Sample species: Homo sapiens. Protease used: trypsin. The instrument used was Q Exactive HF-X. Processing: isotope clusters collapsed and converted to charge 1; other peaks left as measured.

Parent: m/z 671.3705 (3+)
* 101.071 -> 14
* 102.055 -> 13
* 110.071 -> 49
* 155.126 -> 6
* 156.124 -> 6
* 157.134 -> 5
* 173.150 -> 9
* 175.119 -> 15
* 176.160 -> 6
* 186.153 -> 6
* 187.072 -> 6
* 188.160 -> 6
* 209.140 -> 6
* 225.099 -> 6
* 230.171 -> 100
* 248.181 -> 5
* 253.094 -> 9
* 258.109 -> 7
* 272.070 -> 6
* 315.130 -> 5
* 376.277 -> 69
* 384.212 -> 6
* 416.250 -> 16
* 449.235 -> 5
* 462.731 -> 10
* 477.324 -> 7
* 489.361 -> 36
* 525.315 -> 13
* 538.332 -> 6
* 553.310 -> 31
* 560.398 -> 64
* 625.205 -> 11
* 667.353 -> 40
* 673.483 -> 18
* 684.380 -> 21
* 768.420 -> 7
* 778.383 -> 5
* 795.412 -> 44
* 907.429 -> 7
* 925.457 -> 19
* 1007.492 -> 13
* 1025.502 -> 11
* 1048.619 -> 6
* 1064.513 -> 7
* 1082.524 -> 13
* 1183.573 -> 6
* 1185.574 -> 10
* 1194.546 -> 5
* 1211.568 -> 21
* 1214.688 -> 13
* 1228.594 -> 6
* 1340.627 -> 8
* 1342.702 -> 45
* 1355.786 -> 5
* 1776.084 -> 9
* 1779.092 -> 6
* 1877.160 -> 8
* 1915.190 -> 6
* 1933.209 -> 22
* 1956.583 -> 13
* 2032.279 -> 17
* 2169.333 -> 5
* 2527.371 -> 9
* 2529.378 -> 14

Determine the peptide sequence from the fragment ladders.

The precursor appears at m/z 671.3705 with charge 3+; its neutral mass is 2011.090 Da.

We read the y series from the C-terminus, starting from water plus a proton (19.018):
y1 376.277: +357.259 = K(+229.16)
y2 489.361: +113.084 = L/I
y3 560.398: +71.037 = A
y4 673.483: +113.085 = L/I
Going from the last y ion to the whole peptide (MH+): 1338.61 = a gap, left open

The b ladder begins at 1.007 (a proton) and is read from the N-terminus:
b1 416.250: +415.243 = W with the terminal +229.16
b2 553.310: +137.060 = H
b3 667.353: +114.043 = N
b4 795.412: +128.059 = Q
b6 1025.502: +230.090 = a gap (could be E + T, or M + V, in either order)
b7 1082.524: +57.022 = G
b8 1211.568: +129.044 = E

Between the cleavages of b 1211.568 and y 673.483, by the precursor mass: 128.05 = Q

So far the sequence reads (tmt)-WHNQ(230.090 Da)GEQLALK(tmt), with masses in place of the unread parts. Any L could be I.

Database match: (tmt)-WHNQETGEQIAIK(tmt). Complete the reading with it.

ET accounts for the 230.090 gap (calc. 230.090).
Calculated mass 2011.089 Da; observed 2011.090 Da.

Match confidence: 99%
Identified fragments:
230.171 whole tag
376.277 y1
560.398 y3
110.071 immonium H
795.412 b4
667.353 b3
489.361 y2
553.310 b2
1211.568 b8
673.483 y4
416.250 b1
101.071 immonium Q
1082.524 b7
102.055 immonium E
1007.492 b6-H2O
525.315 a2
1025.502 b6
462.731 b5++
1064.513 b7-H2O
907.429 b5-NH3
258.109 internal QE
187.072 internal GE
1183.573 a8
778.383 b4-NH3
315.130 internal GEQ
1194.546 b8-NH3